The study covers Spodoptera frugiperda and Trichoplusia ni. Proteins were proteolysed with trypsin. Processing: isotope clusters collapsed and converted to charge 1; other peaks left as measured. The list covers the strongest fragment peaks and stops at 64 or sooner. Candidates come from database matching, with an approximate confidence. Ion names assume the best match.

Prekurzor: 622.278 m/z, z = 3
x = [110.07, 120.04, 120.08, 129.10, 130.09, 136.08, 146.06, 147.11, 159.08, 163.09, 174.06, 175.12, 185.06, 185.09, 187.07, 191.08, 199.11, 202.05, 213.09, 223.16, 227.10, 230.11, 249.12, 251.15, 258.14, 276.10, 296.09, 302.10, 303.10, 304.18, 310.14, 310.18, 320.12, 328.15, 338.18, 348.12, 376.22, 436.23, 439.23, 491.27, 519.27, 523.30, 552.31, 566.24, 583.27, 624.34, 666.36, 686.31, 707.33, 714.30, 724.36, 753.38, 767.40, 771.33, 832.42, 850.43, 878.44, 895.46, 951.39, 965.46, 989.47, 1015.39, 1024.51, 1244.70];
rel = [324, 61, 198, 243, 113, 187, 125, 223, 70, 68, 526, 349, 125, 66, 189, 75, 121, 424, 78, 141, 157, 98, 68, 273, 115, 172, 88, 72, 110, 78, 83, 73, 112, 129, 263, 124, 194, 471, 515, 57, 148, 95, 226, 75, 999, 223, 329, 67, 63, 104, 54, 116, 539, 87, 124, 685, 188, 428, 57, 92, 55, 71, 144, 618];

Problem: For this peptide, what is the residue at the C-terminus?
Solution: K, that is, lysine.

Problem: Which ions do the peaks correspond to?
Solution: 147.11 [y1 +K]; 376.22 [y3 +TQ]; 624.34 [y5 +TF]; 753.38 [y6 +E]; 850.43 [y7 +P]; 965.46 [y8 +D]; 251.15 [b2 +HL]; 436.23 [b4 +AN]; 583.27 [b5 +M[Oxidation]]; 714.30 [b6 +M]; 771.33 [b7 +G]; 1015.39 [b9 +ED]; 129.10 [y1-H2O]; 130.09 [y1-NH3]; 258.14 [y2-NH3]; 832.42 [y7-H2O]; 304.18 [b3-H2O]; 519.27 [b5-CH4SO]; 566.24 [b5-NH3]; 707.33 [b7-CH4SO]; 223.16 [a2]; 686.31 [a6]; 302.10 [internal GED]; 310.14 [internal PET-H2O]; 328.15 [internal PET]; 110.07 [imm(H)]; 120.08 [imm(F)]

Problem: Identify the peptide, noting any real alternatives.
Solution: HLANM[Oxidation]MGEDPETFTQK (0.99)

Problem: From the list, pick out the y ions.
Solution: y1, y3, y5, y6, y7 and y8.